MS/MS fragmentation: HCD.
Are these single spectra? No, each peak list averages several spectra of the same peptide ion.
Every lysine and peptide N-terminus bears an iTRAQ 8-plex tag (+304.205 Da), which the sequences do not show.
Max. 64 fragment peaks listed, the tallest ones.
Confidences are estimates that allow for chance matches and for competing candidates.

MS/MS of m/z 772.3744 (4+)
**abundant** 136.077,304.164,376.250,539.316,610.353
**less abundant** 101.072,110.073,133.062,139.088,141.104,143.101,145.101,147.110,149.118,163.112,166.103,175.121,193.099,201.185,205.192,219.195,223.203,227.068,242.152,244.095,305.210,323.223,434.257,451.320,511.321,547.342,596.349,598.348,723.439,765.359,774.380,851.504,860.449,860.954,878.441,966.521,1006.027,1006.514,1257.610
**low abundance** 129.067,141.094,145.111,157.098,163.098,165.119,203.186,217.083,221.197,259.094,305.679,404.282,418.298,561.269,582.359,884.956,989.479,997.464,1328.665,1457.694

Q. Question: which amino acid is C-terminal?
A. The residue is arginine (R).

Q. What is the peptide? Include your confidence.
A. {"AYALQDQGYDTVEANHQLGFAADER": "99%"}

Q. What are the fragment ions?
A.
175.121 y1+
304.164 y2+
561.269 y5+
765.359 y7+
878.441 y8+
1006.514 y9+
1257.610 y11+
1328.665 y12+
1457.694 y13+
376.250 b1+
539.316 b2+
610.353 b3+
723.439 b4+
851.504 b5+
966.521 b6+
860.449 y8-H2O+
989.479 y9-NH3+
511.321 a2+
582.359 a3+
217.083 internal-DT
242.152 internal-LQ
244.095 internal-QD
101.072 imm Q
110.073 imm H
136.077 imm Y

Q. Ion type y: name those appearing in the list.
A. y1, y2, y5, y7, y8, y9, y11, y12 and y13.

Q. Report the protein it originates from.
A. GTP cyclohydrolase-2 (ribA, P0A7I7), residues 104 to 128.

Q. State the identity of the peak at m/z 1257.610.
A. What appears at m/z 1257.610 is y11+, namely the last 11 residues (NHQLGFAADER), charge 1+.

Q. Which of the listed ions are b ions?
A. b1, b2, b3, b4, b5 and b6.